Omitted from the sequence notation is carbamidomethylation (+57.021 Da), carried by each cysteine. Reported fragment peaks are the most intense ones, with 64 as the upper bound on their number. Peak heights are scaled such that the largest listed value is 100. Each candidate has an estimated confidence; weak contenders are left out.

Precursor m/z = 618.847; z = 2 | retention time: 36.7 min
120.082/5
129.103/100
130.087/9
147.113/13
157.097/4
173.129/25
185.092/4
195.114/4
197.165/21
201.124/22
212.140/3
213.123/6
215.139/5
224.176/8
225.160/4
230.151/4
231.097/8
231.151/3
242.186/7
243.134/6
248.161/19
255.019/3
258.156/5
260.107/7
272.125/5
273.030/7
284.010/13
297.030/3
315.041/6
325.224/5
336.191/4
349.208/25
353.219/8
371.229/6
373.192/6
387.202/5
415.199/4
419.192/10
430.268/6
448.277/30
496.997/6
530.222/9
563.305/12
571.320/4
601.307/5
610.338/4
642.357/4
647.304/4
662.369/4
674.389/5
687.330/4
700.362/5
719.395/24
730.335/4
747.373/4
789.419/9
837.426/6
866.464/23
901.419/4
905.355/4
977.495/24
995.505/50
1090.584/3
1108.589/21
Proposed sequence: KIEFGVDVTTK
Estimated probability: 0.99
Mods: none; Monoisotopic mass: 1235.6762 Da; Bond coverage: 10 of 10; From protein: Bifunctional phosphoribosylaminoimidazole carboxylase/phosphoribosylaminoimidazole succinocarboxamide synthetase (PAICS, P22234); Location: 191-201; Protein's organism: Homo sapiens; Residues whose order the peaks leave open: none
Fragment annotation:
* 129.10 = y1-H2O
* 995.51 = y9
* 448.28 = y4
* 349.21 = y3
* 173.13 = internal-VT-CO
* 977.50 = y9-H2O
* 719.40 = y7
* 866.46 = y8
* 201.12 = internal-VT
* 1108.59 = y10
* 248.16 = y2
* 147.11 = y1
* 563.31 = y5
* 419.19 = internal-FGVD
* 789.42 = b7
* 130.09 = y1-NH3
* 353.22 = b3-H2O
* 224.18 = b2-H2O
* 242.19 = b2
* 430.27 = y4-H2O
* 243.13 = internal-IE
* 371.23 = b3
* 120.08 = imm(F)
* 272.13 = internal-GVD
* 674.39 = b6
* 215.14 = internal-IE-CO
* 230.15 = y2-H2O
* 157.10 = internal-GV
* 662.37 = y6
* 225.16 = b2-NH3
* 610.34 = prec-NH3++
* 1090.58 = b10

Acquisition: Source organism: Homo sapiens. Fragmentation method: HCD.